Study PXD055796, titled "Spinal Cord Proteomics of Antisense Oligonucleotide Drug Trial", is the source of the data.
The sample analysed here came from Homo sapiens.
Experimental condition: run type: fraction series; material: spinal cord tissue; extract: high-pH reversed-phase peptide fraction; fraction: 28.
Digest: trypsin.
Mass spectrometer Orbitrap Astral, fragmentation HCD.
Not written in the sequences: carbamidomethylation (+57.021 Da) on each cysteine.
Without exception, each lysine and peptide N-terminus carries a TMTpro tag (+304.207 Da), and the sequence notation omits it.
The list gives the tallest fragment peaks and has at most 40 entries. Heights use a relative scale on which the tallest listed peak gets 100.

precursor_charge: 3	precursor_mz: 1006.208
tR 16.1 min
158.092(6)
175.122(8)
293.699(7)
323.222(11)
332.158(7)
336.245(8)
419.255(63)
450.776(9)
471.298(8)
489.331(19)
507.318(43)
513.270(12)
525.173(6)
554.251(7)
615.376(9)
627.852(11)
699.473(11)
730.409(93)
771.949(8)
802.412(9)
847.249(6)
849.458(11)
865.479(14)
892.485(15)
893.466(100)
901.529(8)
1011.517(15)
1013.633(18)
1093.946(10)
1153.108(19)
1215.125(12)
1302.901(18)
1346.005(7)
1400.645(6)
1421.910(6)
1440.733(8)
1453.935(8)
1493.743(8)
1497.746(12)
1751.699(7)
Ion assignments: y(1)-17 158.092; y(1) 175.122; b(2) 489.331; y(4) 554.251; b(4) 699.473; b(7) 1013.633; y(13) 1440.733; y(14) 1497.746
Likeliest peptide: ALPLSNLYETLGVVGSTTTQLYTDR, probability 0.90
Modifications: only the fixed ones; Calculated monoisotopic mass: 3015.6089 Da; Matched intensity: 13%; Bonds covered: 7 of 24; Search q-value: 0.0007; Organism: Homo sapiens; Measured neutral mass: 3015.602 Da; Cleavage: one end was not made by the enzyme; Order not shown by the fragments: A1-L2, P3-L4, S5-L7, Y8-L11, V13-L21, Y22-D24